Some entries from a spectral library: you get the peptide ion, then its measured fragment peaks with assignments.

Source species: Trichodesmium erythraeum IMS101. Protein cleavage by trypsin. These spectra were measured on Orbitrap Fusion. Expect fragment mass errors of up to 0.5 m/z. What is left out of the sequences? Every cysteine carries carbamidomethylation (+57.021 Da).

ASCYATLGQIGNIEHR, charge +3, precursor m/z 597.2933
131.11 8 a2
133.12 17
136.07 12 imm Y
159.07 8 b2
173.16 5
175.09 13 y1
186.11 7
187.18 9
210.10 7
235.10 8
296.14 18
299.16 7
301.09 20 b3-18
312.17 24 y2
318.12 7
319.08 6 b3
324.12 7
336.11 9 y9-18(3+) or y9-17(3+)
395.07 10
441.21 17 y3
478.16 6
512.19 8 y9(2+)
554.25 11 y4
568.76 8 y10(2+)
619.23 7
668.28 12 y5
708.28 7 y6-17
725.30 100 y6
726.29 36 y6 isotope
733.26 10
838.37 47 y7
839.36 20 y7 isotope
966.41 11 y8
1006.44 10 y9-17
1007.43 6 y9-17 isotope
1023.44 57 y9
1024.44 28 y9 isotope
1136.49 13 y10
1137.53 7 y10 isotope
1237.58 8 y11
Confidence in the match: 99%

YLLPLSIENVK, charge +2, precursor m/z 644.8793
136.06 55
175.10 34
183.03 17
201.04 13
211.18 13
228.07 12 y2-18
249.04 100 a2
277.09 65 b2
278.12 14
298.07 18
355.20 12
360.16 15 y3
390.04 13 b3
427.16 16
444.11 12
450.16 22 y8(2+)
456.26 16
459.12 12 a4
471.16 12 y4-18
489.16 14 y4
509.06 13
510.02 13
527.19 13
529.15 21
530.21 14
545.77 15
552.25 13
586.41 36
602.22 14 y5
654.28 20
668.77 14
678.15 15
689.28 48 y6
736.22 13
753.40 16
774.26 17
802.40 35 y7
899.39 92 y8
900.37 33 y8 isotope
1012.50 23 y9
Confidence in the match: 99%

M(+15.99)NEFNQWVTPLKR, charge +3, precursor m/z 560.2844
130.10 25
136.06 24
157.01 27 y1-18
159.04 47 imm W
169.07 17
175.05 58 y1
201.06 31
217.02 19
227.11 19
230.08 18
257.11 19 y4(2+)
257.70 19
373.15 18
391.05 20 b3
416.16 22 y3
457.21 18
461.18 18
513.25 52 y4
514.30 25
531.14 17
538.16 17 b4
570.23 38
573.18 17
590.24 33
614.35 79 y5
615.24 17 y5 isotope
659.28 18
676.22 27
682.24 23
684.28 17
690.33 17
713.35 100 y6
714.36 36 y6 isotope
746.17 24
775.34 24
776.31 50
779.97 18
889.44 18
899.43 34 y7
900.41 21 y7 isotope
Confidence in the match: 99%

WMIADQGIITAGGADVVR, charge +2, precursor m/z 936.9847
159.00 20
175.04 30 y1
218.09 25
245.07 30
276.07 83
290.11 50 a2
301.05 19 b2-17
316.01 23
318.04 64 b2
332.10 22
373.24 49 y3
451.09 29
564.19 20
673.23 36 y7
744.30 41 y8
745.34 21
775.30 20
796.99 21
818.32 27
825.09 22
826.95 27
836.69 23
845.37 89 y9
846.33 37 y9 isotope
951.22 21
958.45 100 y10
959.44 46 y10 isotope
1128.50 67 y12
1129.53 72 b10
1239.55 23 b12-18 or y13-17
1240.51 22
1256.54 25 y13
1257.61 34 b12
1280.42 30
1281.43 41
1371.54 24 y14
1372.59 29
1442.64 31 y15
1443.64 25 y15 isotope
1556.75 30
Confidence in the match: 99%